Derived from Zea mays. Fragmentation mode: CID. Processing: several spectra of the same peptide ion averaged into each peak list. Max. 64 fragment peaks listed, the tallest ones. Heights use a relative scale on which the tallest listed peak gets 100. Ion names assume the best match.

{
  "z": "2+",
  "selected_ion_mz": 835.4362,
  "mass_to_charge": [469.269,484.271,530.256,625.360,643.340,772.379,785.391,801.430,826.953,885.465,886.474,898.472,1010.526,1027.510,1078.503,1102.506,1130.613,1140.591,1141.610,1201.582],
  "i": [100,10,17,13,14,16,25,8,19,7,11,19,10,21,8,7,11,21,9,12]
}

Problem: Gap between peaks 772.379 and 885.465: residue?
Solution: The two peaks differ by 113.086; this matches leucine or isoleucine (L/I), residue mass 113.084.

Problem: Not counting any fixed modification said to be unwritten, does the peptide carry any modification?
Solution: Yes, the peptide has carbamidomethylation on C9.

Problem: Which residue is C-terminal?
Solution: Lysine, symbol K.

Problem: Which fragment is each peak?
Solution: 469.269 [y4], 530.256 [b5], 625.360 [y6], 643.340 [b6], 772.379 [b7], 785.391 [y7], 885.465 [b8], 898.472 [y8], 1027.510 [y9], 1102.506 [b10], 1140.591 [y10], 1141.610 [y10 isotope], 1201.582 [b11]

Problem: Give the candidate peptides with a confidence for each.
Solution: LLDGMLEIC[Carbamidomethyl]GVPPQK - 0.99

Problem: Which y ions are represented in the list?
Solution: y4, y6, y7, y8, y9 and y10.